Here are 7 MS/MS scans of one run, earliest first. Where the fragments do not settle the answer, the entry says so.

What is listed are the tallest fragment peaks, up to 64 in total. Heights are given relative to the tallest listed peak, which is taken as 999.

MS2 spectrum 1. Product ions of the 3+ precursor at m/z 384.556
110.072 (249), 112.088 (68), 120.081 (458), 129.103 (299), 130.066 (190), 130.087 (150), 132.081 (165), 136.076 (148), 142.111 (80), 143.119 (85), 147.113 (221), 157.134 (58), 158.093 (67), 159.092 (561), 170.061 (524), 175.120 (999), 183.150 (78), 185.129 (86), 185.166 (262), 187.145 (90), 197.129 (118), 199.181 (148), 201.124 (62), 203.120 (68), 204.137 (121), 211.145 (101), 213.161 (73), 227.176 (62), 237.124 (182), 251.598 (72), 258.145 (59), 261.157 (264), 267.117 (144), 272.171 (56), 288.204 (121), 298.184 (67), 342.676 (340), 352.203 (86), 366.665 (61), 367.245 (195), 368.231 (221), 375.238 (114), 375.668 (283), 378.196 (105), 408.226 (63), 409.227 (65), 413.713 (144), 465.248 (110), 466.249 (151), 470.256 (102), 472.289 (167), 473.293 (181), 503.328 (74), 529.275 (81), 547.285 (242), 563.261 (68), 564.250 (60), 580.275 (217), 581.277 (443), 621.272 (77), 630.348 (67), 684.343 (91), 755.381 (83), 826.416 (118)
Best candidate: VLIAAHGN(deam)SLR
P(correct): 95%
Assigned peaks: imm(H) (110.07); imm(R-17) (112.09); y1-17 (158.09); y1 (175.12); a2 (185.17); b2 (213.16); y4-17^2 (237.12); y2 (288.20); y6^2 (342.68); y3 (375.24); y7^2 (378.20); y8^2 (413.71); y9^2 (470.26); y5-18 (529.28); y5 (547.29); y6 (684.34); y7 (755.38); y8 (826.42)

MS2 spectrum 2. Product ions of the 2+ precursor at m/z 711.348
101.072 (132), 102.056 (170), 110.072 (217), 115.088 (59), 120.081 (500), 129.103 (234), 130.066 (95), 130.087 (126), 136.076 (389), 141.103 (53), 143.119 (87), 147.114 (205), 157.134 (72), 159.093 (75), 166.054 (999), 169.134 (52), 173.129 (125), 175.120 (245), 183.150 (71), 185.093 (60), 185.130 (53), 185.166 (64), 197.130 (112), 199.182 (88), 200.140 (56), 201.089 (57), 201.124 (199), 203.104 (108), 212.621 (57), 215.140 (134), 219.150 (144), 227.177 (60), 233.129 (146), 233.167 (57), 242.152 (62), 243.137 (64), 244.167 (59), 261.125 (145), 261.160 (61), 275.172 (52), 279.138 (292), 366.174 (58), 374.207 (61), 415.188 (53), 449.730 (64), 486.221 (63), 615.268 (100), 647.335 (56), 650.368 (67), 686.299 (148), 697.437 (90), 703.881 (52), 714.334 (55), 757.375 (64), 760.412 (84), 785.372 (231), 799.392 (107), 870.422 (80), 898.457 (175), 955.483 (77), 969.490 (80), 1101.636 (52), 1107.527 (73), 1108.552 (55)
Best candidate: VPSTEAEALASSLM(ox)
P(correct): 99%
Assigned peaks: imm(E) (102.06); y1 (166.05); a2 (169.13); b2 (197.13); y2-64 (215.14); y2 (279.14); y3 (366.17); internal PSTEA (486.22); internal PSTEAE (615.27); b7 (714.33); a8 (757.38); b8 (785.37); b9 (898.46); b10 (969.49)

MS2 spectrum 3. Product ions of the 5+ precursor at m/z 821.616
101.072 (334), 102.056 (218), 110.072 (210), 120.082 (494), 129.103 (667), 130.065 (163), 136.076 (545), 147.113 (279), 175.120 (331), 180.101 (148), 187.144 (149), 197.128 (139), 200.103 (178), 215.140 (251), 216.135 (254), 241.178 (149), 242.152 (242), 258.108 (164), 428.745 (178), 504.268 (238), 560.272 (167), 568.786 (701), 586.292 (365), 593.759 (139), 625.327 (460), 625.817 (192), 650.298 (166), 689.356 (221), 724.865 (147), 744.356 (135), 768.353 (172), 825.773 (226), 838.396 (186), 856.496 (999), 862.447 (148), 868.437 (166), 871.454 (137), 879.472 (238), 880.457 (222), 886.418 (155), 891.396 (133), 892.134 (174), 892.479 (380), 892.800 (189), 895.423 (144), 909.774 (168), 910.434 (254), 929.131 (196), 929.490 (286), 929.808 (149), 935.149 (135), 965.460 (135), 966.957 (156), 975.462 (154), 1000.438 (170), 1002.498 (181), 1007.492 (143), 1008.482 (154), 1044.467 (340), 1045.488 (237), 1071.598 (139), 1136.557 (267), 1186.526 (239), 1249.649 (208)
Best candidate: KLHEEEIQELQAQIQEQHVQIDVDVSKPDLTAALR with an iron(III) ion in place of three protons (+52.911 Da); the site is not settled
P(correct): 40%
Also possible: anything else, probability 60%
Assigned peaks: imm(Q) (101.07); imm(E) (102.06); imm(H) (110.07); y1 (175.12); y8^2 (428.75); b8^2 (504.27); b9-17^2 (560.27); b9^2 (568.79); b10^2 (625.33); b11^2 (689.36); b12^2 (724.87); y8 (856.50); b7-17 (862.45); b7 (879.47); y24^3 (909.77); b16^2 (1000.44); y10 (1071.60); b9 (1136.56); b10 (1249.65)

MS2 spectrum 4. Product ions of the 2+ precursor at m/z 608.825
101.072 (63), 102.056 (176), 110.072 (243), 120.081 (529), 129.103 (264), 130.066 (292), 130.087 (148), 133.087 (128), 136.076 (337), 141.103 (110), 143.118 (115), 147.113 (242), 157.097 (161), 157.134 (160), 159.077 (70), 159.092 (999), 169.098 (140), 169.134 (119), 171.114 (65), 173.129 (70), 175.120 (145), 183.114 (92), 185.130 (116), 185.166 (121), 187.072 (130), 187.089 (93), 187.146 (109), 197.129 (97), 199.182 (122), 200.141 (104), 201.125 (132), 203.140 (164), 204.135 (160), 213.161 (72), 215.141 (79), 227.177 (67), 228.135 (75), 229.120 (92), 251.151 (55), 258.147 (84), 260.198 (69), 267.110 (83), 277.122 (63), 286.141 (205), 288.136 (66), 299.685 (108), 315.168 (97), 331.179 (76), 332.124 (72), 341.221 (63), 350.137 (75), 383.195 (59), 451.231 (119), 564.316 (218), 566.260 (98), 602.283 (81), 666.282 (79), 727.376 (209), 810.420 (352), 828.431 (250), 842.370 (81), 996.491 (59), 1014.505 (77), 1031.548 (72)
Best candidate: HEALLYTWLA
P(correct): 99%
Assigned peaks: imm(E) (102.06); imm(H) (110.07); imm(Y) (136.08); imm(W) (159.09); y2-18 (185.13); y2 (203.14); b2 (267.11); b4 (451.23); b5 (564.32); b6 (727.38); b7-18 (810.42); b7 (828.43); b8-18 (996.49); b8 (1014.51)

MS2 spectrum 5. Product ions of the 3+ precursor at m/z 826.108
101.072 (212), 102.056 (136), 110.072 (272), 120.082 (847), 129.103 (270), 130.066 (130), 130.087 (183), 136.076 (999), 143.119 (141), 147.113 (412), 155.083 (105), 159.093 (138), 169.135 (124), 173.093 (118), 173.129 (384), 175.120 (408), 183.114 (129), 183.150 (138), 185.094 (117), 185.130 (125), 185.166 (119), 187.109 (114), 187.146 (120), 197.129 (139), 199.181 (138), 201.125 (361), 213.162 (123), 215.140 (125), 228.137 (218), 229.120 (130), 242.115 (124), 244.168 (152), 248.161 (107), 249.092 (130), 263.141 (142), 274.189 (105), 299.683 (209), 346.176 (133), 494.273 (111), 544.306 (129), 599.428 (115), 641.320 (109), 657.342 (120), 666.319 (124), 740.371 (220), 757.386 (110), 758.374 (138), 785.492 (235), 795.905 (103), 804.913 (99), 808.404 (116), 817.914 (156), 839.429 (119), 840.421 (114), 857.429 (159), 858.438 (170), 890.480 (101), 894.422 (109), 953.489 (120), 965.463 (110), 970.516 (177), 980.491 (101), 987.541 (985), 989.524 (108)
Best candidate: LN(deam)SNTQVVLLSATM(ox)PSDVLEVTK
P(correct): 45%
Also possible: LNSN(deam)TQVVLLSATM(ox)PSDVLEVTK, probability 35%; LNSNTQ(deam)VVLLSATM(ox)PSDVLEVTK, probability 5%; anything else, probability 15%
Localization is not certain.
Assigned peaks (top candidate): imm(Q) (101.07); imm(E) (102.06); y1-18 (129.10); y1-17 (130.09); y1 (147.11); a2 (201.13); b2 (229.12); y2 (248.16); y9^2 (494.27); internal PSDVLE (641.32); b7-18 (740.37); b7 (758.37); b8-18 (839.43); b8-17 (840.42); b8 (857.43); b8+i (858.44); y8 (890.48); b9-17 (953.49); b9 (970.52); y9 (987.54)

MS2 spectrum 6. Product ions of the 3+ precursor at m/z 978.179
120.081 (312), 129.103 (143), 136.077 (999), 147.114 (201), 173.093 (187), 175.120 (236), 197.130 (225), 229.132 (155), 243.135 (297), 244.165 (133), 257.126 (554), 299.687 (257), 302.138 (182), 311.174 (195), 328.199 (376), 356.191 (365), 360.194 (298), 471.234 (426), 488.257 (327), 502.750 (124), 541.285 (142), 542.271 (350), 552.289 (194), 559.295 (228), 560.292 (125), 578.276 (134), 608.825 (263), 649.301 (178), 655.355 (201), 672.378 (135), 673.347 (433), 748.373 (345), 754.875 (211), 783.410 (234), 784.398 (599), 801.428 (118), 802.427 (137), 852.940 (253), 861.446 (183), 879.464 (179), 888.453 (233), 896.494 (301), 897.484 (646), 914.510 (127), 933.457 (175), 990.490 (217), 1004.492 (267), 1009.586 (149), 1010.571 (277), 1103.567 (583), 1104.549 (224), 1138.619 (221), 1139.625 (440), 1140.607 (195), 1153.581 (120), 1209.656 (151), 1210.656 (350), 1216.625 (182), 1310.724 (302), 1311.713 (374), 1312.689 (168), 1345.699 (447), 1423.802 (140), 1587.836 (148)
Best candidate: no reliable match

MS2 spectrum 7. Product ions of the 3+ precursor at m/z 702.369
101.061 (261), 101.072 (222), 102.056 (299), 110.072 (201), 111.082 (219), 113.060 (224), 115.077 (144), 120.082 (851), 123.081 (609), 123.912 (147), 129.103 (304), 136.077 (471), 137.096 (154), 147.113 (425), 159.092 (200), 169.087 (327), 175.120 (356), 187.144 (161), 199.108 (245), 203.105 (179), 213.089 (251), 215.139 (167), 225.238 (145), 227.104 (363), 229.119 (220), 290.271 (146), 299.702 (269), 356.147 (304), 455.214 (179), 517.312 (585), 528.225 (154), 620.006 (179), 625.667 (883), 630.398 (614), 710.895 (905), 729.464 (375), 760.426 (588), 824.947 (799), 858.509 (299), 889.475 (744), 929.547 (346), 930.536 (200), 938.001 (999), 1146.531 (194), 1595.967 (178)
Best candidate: ETPEEVAADVLAEVITAAVR with a sodium ion in place of a proton (+21.982 Da); the site is not settled
P(correct): 90%
Assigned peaks: a1 (102.06); y1 (175.12); internal IT-28 (187.14); internal TP (199.11); a2 (203.11); b2-18 (213.09); internal IT (215.14); internal PE (227.10); internal EV (229.12); internal PEE (356.15); internal PEEV (455.21); y5 (517.31); y18^3 (625.67); y6 (630.40); y14^2 (710.90); y7 (729.46); y15^2 (760.43); y16^2 (824.95); y8 (858.51); y17^2 (889.48); y9 (929.55); y18^2 (938.00)

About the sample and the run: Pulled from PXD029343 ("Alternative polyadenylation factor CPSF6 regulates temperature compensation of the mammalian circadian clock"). The sample material stems from Homo sapiens. Cells lysed in 4% SDS, reduced/alkylated, acetone-precipitated, LysC/trypsin digested, SDB-RPS StageTip cleanup; 120-min gradient on 50-cm C18 column, nanoLC 1200 coupled to Q Exactive HF-X, data-dependent top-15, label-free quantification. Experimental condition: strain: U-2 OS; material: cells. Proteins were proteolysed with trypsin. MS/MS fragmentation: HCD.